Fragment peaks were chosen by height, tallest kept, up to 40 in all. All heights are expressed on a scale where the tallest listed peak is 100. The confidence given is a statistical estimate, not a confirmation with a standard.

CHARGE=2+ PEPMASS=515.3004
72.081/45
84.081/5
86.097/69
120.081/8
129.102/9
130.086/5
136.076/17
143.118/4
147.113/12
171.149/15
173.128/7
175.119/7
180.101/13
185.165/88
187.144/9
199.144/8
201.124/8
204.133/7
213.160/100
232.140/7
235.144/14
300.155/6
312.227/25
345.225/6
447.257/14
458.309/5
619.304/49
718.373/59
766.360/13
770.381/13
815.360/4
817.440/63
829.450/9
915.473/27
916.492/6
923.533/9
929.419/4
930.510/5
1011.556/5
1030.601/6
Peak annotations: 72.081 (V immonium); 84.081 (K-NH3 immonium); 86.097 (L/I immonium); 129.102 (y1-H2O); 130.086 (y1-NH3); 147.113 (y1); 171.149 (internal VV-CO); 185.165 (a2); 199.144 (internal VV); 204.133 (y2); 213.160 (b2); 312.227 (b3); 447.257 (y5); 619.304 (y7); 718.373 (y8); 817.440 (y9)
Call: VLVVGDSGVGK
Reliability: 99%
Modifications: none | Chemical formula: C45H80N12O15 | Precursor error: -0.4 ppm | Matched intensity: 73% | Precursor neutral mass: 1028.586 Da | Residues whose order the peaks leave open: V1-L2, G5-D6, S7-V9

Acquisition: Derived from Arabidopsis thaliana. Experimental condition: strain: Col-0; material: root; treatment: biotin 150 µM, 1 h; extract: streptavidin pull-down of biotinylated proteins. Proteins were digested with trypsin. The instrument was Q Exactive HF. Where isotope peaks gave a fragment's charge, it was converted to its singly charged m/z.